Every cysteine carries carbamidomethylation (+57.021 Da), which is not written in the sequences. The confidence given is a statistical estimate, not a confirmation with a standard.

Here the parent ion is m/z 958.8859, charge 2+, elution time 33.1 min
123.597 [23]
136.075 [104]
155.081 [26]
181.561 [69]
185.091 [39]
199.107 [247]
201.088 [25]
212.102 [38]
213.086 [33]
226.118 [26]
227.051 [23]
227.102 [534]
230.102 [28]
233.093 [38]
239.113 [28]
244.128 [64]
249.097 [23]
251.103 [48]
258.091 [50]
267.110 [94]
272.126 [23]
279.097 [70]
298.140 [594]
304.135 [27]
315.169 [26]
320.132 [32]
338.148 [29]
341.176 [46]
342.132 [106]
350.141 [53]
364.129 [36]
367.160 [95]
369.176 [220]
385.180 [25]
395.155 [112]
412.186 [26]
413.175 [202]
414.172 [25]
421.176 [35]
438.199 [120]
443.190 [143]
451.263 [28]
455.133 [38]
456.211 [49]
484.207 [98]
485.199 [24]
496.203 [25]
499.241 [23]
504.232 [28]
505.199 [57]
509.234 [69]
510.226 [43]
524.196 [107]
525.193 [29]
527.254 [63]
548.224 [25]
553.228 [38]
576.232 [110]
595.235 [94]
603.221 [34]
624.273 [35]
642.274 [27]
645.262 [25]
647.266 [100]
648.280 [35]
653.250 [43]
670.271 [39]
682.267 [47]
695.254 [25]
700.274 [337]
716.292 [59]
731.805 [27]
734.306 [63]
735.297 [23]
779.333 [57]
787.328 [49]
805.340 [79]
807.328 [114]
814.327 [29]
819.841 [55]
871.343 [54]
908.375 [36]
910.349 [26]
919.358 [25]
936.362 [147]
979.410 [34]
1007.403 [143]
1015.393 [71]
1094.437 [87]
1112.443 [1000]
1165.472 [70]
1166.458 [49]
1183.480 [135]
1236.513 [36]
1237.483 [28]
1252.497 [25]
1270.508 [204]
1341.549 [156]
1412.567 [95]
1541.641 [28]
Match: YDPEAASAPGSGNPCHEAS
Confidence: 99%
Precursor error: -3.7 ppm
Share of listed intensity explained: 69%
Backbone bonds with an ion: 13 of 18
Source protein: Dermcidin (DCD, P81605)
Location: 20-38
Precursor neutral mass: 1915.757 Da
Peak assignments:
| m/z | ion |
|---|---|
| 443.190 | y4+ |
| 603.221 | y5+ |
| 700.274 | y6+ |
| 814.327 | y7+ |
| 871.343 | y8+ |
| 1015.393 | y10+ |
| 1112.443 | y11+ |
| 1183.480 | y12+ |
| 1270.508 | y13+ |
| 1341.549 | y14+ |
| 1412.567 | y15+ |
| 1541.641 | y16+ |
| 819.841 | y17++ |
| 279.097 | b2+ |
| 505.199 | b4+ |
| 576.232 | b5+ |
| 647.266 | b6+ |
| 734.306 | b7+ |
| 805.340 | b8+ |
| 682.267 | y6-H2O+ |
| 1094.437 | y11-H2O+ |
| 1165.472 | y12-H2O+ |
| 1166.458 | y12-NH3+ |
| 1252.497 | y13-H2O+ |
| 716.292 | b7-H2O+ |
| 787.328 | b8-H2O+ |
| 251.103 | a2+ |
| 155.081 | internal PG |
| 185.091 | internal DP-CO |
| 199.107 | internal PE-CO |
| 201.088 | internal EA |
| 212.102 | internal NP |
| 213.086 | internal DP |
| 226.118 | internal APG |
| 227.102 | internal PE |
| 239.113 | internal HE-CO |
| 249.097 | internal HE-H2O |
| 258.091 | internal PC |
| 267.110 | internal HE |
| 272.126 | internal EAA |
| 298.140 | internal PEA |
| 338.148 | internal HEA |
| 342.132 | internal DPE |
| 369.176 | internal PEAA |
| 456.211 | internal PEAAS |
| 524.196 | internal PCHE |
| 595.235 | internal PCHEA |
| 136.075 | immonium Y |

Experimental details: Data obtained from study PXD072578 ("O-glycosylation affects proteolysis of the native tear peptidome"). The analysed material came from Homo sapiens. Endogenous (native) tear fluid peptides were profiled to characterise circulating O-glycopeptides and how O-glycan proximity affects proteolytic cleavage. Tear fluid from two individual donors and one pooled sample was analysed label-free without enzymatic digestion. Conditions of this sample: material: tear fluid; extract: endogenous peptides (10 kDa filtrate). The peptides were analyzed without enzymatic digestion. The mass spectrometer used was Orbitrap Eclipse, with HCD as the fragmentation method.